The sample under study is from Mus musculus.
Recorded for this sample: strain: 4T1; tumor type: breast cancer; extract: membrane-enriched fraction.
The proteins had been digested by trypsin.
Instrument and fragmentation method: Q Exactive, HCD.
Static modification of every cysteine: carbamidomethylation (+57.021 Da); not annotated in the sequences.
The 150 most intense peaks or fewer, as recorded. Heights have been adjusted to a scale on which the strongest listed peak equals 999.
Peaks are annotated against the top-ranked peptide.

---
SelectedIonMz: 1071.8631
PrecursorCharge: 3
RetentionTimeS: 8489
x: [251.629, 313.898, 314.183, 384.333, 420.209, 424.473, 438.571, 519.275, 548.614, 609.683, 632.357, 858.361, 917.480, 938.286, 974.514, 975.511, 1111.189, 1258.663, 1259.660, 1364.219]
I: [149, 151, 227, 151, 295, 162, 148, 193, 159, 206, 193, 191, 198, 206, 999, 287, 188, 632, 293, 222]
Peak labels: 251.629 = y5-17^2 | 420.209 = y4 | 519.275 = y5 | 632.357 = y6 | 917.480 = y9 | 974.514 = y10 | 975.511 = y10 13C | 1258.663 = y14 | 1259.660 = y14 13C
Sequences that fit:
  FDGFGGGFGGGLGGGFGGGLGGGLGGGIGDGLLVGSEK (confidence 60%)
Measured neutral mass: 3212.567 Da